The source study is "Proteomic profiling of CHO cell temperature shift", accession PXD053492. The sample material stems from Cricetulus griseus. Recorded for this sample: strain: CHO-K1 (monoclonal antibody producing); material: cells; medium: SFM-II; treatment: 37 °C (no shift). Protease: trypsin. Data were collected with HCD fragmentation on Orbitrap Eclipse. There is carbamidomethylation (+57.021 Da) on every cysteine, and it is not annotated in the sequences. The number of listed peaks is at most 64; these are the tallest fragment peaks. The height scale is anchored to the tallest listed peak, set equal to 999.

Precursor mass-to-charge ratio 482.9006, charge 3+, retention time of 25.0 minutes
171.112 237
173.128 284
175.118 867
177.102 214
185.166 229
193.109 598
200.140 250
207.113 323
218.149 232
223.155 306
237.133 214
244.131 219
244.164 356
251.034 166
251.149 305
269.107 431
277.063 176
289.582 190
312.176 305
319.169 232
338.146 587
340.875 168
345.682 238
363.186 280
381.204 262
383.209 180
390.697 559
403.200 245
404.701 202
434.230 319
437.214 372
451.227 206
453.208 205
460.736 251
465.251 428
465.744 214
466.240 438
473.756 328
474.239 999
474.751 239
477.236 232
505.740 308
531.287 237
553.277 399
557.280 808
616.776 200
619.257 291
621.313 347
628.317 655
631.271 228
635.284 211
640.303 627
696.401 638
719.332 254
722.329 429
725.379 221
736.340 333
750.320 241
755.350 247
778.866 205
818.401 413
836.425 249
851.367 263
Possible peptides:
- AEHVPMGPAGSTHR | firm, 99%
Modifications: none
Formula: C60H95N21O19S
Bond coverage: 8 of 13
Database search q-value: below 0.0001
Residues whose order the peaks leave open: A1-H3, P5-G7, G10-S11
Assignments: y1 (175.12), y3²⁺ (207.11), y2 (312.18), b3 (338.15), y7²⁺ (363.19), b4 (437.21), y10²⁺ (505.74), y5 (557.28), y6 (628.32), b7 (722.33), y7 (725.38)